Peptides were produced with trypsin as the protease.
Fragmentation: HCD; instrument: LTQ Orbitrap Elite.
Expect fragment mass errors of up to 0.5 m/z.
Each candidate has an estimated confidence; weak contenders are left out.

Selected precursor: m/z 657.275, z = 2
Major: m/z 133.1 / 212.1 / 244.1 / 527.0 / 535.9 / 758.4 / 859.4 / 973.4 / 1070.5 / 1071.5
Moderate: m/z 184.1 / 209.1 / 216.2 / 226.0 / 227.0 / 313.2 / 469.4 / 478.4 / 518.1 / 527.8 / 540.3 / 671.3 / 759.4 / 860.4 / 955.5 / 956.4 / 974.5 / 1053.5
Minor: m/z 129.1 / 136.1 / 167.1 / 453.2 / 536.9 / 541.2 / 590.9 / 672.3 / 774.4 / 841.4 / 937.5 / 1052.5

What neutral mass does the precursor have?
1312.535 Da, from (m/z − 1.00728) × 2.

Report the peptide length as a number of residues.
Peptide length = 11 residues.

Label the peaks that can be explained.
136.1	Y immonium
216.2	a2
226.0	b2-H2O
227.0	b2-NH3
244.1	b2
313.2	a3
453.2	y3
478.4	y8-H2O^2
535.9	y9^2
540.3	y4
541.2	y4+i
671.3	y5
672.3	y5+i
758.4	y6
759.4	y6+i
774.4	b7
841.4	y7-H2O
859.4	y7
860.4	y7+i
955.5	y8-H2O
956.4	y8-NH3
973.4	y8
974.5	y8+i
1052.5	y9-H2O
1053.5	y9-NH3
1070.5	y9
1071.5	y9+i

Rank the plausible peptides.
{"DQPNTSMSRYD": "99%"}

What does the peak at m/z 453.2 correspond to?
Peak m/z 453.2 -> y3: the last 3 residues (RYD), charge 1+.

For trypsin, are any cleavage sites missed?
After R9; 1 in total.

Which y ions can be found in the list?
y3, y4, y5, y6, y7, y8 and y9.

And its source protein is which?
Endoglucanase F (celCCF, P37698, Ruminiclostridium cellulolyticum), residues 123 to 133.